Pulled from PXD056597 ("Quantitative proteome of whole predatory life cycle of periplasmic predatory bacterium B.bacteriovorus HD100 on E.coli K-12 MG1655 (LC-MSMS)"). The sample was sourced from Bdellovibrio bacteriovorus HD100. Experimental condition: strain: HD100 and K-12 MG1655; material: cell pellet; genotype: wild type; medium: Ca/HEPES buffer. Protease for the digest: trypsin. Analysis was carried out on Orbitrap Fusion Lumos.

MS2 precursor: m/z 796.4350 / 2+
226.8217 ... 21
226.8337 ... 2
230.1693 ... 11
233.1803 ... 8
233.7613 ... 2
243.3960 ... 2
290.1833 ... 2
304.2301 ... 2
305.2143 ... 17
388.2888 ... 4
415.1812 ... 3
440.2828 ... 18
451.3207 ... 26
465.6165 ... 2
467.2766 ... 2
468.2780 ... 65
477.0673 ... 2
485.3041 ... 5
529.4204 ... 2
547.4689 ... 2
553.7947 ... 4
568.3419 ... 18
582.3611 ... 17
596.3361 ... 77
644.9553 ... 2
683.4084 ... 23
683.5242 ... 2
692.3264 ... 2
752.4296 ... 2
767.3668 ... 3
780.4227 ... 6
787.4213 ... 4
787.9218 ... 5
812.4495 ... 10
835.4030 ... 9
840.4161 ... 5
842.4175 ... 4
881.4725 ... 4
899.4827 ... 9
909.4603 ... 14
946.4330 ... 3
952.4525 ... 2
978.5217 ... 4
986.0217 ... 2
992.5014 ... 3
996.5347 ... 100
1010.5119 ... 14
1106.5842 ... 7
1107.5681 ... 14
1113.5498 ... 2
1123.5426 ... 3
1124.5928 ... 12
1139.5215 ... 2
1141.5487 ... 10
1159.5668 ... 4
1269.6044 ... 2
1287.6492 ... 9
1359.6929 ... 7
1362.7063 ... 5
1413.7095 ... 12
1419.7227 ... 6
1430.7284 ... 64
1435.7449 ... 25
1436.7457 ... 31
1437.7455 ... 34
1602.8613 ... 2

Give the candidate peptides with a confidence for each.
(tmtpro)-YQPSETMK(tmtpro)
Estimated confidence: almost certain, 99%

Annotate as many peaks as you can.
mz,ion
305.2143,intact tag
415.1812,int(PSET)
440.2828,a_1
451.3207,y_1
468.2780,b_1
553.7947,y_7-H2O++
568.3419,a_2
582.3611,y_2
596.3361,b_2
683.4084,y_3
752.4296,a_4
780.4227,b_4
787.9218,parent-NH3++
812.4495,y_4
881.4725,y_5-H2O
899.4827,y_5
909.4603,b_5
978.5217,y_6-H2O
992.5014,b_6-H2O
996.5347,y_6
1010.5119,b_6
1106.5842,y_7-H2O
1107.5681,y_7-NH3
1113.5498,a_7
1123.5426,b_7-H2O
1124.5928,y_7
1141.5487,b_7